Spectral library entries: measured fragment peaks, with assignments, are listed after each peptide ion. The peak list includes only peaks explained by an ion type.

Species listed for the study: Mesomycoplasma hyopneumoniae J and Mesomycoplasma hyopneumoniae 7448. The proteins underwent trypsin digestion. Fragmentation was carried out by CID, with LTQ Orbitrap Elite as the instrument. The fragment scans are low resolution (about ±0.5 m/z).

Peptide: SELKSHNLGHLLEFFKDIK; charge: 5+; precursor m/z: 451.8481
mz 189.0 abund 9 [a_2], mz 217.0 abund 12 [b_2], mz 242.1 abund 8 [y_2-H2O], mz 260.2 abund 57 [y_2], mz 552.4 abund 19 [b_10++]
mz 577.1 abund 10 [y_9++], mz 594.3 abund 100 [y_15-H2O+++], mz 609.0 abund 10 [b_11++]
Probability: 98%

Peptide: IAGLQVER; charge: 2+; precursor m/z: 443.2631
mz 157.1 abund 8 [a_2 or y_1-H2O], mz 185.1 abund 17 [b_2], mz 242.1 abund 7 [b_3], mz 304.3 abund 5 [y_2], mz 327.2 abund 11 [a_4]
mz 351.3 abund 3 [y_6++], mz 355.3 abund 11 [b_4], mz 386.8 abund 5 [y_7++], mz 403.3 abund 10 [y_3], mz 434.2 abund 13 [precursor-H2O++]
mz 483.3 abund 4 [b_5], mz 531.4 abund 31 [y_4], mz 582.3 abund 3 [b_6], mz 644.4 abund 5 [y_5], mz 701.4 abund 100 [y_6]
mz 711.4 abund 3 [b_7], mz 772.5 abund 17 [y_7]
Probability: 99%